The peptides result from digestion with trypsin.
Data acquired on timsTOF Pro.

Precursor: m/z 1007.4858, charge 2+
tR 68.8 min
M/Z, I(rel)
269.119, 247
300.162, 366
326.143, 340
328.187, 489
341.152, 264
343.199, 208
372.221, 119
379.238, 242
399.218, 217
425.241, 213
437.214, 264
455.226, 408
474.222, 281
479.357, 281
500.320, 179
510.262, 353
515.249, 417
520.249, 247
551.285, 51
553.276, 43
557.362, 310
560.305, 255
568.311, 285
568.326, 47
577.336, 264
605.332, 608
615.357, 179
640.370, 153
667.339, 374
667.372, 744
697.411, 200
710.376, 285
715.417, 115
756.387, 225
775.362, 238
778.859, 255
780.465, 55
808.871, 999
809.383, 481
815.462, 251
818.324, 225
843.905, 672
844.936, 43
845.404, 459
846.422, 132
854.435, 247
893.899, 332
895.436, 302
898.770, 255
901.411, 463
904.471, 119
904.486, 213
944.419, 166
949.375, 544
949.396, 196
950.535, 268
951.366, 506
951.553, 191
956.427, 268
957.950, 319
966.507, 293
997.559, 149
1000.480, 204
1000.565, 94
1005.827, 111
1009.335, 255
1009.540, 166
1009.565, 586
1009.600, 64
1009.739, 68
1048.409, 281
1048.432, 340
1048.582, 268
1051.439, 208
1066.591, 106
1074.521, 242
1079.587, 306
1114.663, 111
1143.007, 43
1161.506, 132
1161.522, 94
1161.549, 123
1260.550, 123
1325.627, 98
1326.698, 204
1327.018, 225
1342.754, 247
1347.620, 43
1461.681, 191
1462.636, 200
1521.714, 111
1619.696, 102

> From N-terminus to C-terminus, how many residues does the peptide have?
A total of 19 residues.

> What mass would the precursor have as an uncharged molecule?
2012.957 Da = 2 × (m/z − 1.00728).

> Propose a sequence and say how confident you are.
VLDAPGGGSVLVMEHMDMR
Est. probability: 99%
Other candidates: none

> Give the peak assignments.
y16++ 843.905 | y7 949.375 | b3 328.187 | y17++ 901.411 | b8 667.339 | y8 1048.432 | y18++ 957.950 | b11 966.507 | y6 818.324 | b4 399.218 | y13 1461.681 | y9 1161.522 | y11 1347.620

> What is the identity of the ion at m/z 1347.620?
m/z 1347.620 is labelled y11, which refers to the last 11 residues (SVLVMEHMDMR), charge 1+.

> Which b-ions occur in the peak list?
b3, b4, b8 and b11.

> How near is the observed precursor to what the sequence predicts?
Computed m/z 1007.4814, giving +4.4 ppm error.

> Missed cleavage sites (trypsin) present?
Zero missed sites.